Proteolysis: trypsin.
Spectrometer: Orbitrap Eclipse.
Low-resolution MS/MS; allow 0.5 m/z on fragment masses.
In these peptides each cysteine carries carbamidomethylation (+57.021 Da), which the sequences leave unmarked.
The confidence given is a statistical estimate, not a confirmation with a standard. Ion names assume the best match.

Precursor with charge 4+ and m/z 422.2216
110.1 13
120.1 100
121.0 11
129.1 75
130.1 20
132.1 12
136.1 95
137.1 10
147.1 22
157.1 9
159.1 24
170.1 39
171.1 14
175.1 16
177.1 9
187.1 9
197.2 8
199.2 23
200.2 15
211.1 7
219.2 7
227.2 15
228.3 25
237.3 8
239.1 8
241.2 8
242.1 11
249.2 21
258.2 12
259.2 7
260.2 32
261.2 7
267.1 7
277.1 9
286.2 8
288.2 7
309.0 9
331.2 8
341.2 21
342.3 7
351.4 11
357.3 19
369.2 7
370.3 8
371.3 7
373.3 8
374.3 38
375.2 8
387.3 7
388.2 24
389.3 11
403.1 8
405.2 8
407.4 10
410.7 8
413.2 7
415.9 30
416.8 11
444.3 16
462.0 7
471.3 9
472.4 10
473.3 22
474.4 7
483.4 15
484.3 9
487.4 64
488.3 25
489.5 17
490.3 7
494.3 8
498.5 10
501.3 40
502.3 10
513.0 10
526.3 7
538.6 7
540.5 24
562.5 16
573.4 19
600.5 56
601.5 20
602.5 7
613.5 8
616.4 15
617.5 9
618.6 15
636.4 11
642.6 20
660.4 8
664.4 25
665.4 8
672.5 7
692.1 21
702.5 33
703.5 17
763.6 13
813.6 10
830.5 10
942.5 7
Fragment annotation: 175.1 (y1 +R) | 487.4 (y4 +KSP) | 702.5 (y7 +TGG) | 573.4 (y11^2+) | 341.2 (b3 +QPD) | 600.5 (b12^2+) | 526.3 (y5-H2O) | 664.4 (b13^2+ or y13-H2O^2+) | 488.3 (y4 iso1) | 703.5 (y7 iso1)
Match: QPDISCILGTGGKSPR, 0.70 / GETEREEEKLPQLK, 0.10
More than one sequence is compatible with the scan.